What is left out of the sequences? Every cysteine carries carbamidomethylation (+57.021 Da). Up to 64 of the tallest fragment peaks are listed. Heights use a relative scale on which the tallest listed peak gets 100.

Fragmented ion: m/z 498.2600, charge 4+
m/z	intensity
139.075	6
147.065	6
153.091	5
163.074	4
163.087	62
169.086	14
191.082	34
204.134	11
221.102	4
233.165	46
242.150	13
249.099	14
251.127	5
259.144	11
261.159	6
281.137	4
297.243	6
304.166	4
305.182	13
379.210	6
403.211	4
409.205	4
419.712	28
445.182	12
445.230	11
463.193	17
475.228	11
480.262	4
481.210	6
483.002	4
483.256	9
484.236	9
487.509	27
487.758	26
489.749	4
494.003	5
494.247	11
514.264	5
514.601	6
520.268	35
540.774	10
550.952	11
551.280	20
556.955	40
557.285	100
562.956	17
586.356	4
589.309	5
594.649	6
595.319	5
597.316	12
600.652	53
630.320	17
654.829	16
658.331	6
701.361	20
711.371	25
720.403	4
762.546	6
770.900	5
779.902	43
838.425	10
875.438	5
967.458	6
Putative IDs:
#1 [+43.0058]-FIQHLDLIEHASTHTGK (confidence 99%)
Formula: C88H136N26O27
Protein: Zinc finger and SCAN domain-containing protein 26 (ZSCAN26, Q16670)
Location: 240-256
Organism: Homo sapiens
Neutral mass: 1989.011 Da
Order taken from the database: S12-H14, G16-K17
Assignments:
139.075	6	unassigned
147.065	6	unassigned
153.091	5	unassigned
163.074	4	unassigned
163.087	62	a1
169.086	14	unassigned
191.082	34	b1
204.134	11	y2
221.102	4	unassigned
233.165	46	unassigned
242.150	13	internal-IQ
249.099	14	unassigned
251.127	5	unassigned
259.144	11	unassigned
261.159	6	unassigned
281.137	4	unassigned
297.243	6	unassigned
304.166	4	b2
305.182	13	y3
379.210	6	internal-IQH
403.211	4	unassigned
409.205	4	unassigned
419.712	28	y8(2+)
445.182	12	unassigned
445.230	11	unassigned
463.193	17	unassigned
475.228	11	y9-H2O(2+)
480.262	4	unassigned
481.210	6	unassigned
483.002	4	unassigned
483.256	9	unassigned
484.236	9	y9(2+)
487.509	27	unassigned
487.758	26	unassigned
489.749	4	unassigned
494.003	5	precursor-NH3(4+)
494.247	11	unassigned
514.264	5	unassigned
514.601	6	unassigned
520.268	35	y14(3+)
540.774	10	y10(2+)
550.952	11	unassigned
551.280	20	b4-H2O
556.955	40	unassigned
557.285	100	unassigned
562.956	17	y15(3+)
586.356	4	unassigned
589.309	5	unassigned
594.649	6	unassigned
595.319	5	unassigned
597.316	12	y11(2+)
600.652	53	y16(3+)
630.320	17	y6
654.829	16	y12(2+)
658.331	6	unassigned
701.361	20	y7
711.371	25	y13(2+)
720.403	4	unassigned
762.546	6	unassigned
770.900	5	y14-H2O(2+)
779.902	43	y14(2+)
838.425	10	y8
875.438	5	unassigned
967.458	6	y9

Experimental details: The sample derives from Homo sapiens. For digestion, trypsin was used. The fragments were produced by HCD.